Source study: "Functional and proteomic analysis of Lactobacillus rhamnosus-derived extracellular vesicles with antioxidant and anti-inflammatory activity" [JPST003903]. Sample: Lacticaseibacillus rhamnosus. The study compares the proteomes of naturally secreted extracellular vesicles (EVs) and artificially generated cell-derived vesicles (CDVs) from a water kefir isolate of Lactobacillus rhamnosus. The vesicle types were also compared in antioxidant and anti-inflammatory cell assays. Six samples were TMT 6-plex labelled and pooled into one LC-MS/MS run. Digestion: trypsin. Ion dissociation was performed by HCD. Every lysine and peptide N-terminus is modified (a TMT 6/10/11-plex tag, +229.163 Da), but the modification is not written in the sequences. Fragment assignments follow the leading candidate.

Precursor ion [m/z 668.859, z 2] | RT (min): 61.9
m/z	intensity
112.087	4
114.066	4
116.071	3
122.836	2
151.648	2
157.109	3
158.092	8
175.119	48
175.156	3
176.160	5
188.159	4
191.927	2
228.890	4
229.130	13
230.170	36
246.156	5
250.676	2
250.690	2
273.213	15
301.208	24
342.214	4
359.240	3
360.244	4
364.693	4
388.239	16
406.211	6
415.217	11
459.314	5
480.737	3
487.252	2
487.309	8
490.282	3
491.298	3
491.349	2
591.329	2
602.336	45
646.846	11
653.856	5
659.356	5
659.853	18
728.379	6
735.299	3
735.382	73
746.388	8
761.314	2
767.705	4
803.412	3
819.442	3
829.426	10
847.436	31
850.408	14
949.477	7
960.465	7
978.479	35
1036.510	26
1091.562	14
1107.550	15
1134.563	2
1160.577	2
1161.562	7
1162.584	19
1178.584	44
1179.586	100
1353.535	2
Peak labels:
175.119,y1 +R
246.156,y2 +A
359.240,y3 +I
490.282,y4 +M
591.329,y5 +T
735.382,y7 +GS
850.408,y8 +D
949.477,y9 +V
1036.510,y10 +S
301.208,b1 +A
388.239,b2 +S
487.309,b3 +V
602.336,b4 +D
659.356,b5 +G
746.388,b6 +S
847.436,b7 +T
978.479,b8 +M
1091.562,b9 +I
157.109,y1-H2O
158.092,y1-NH3
229.130,y2-NH3
342.214,y3-NH3
728.379,b6-H2O
829.426,b7-H2O
960.465,b8-H2O
273.213,a1
360.244,a2
459.314,a3
819.442,a7
659.853,precursor-H2O^2
112.087,imm R-NH3
230.170,intact tag
Candidate: ASVDGSTMIAR
Reliability: 0.99
Molecular formula: C52[13C]4H98N15[15N]O19S
Share of listed intensity explained: 64%
Bonds covered: 10 of 10
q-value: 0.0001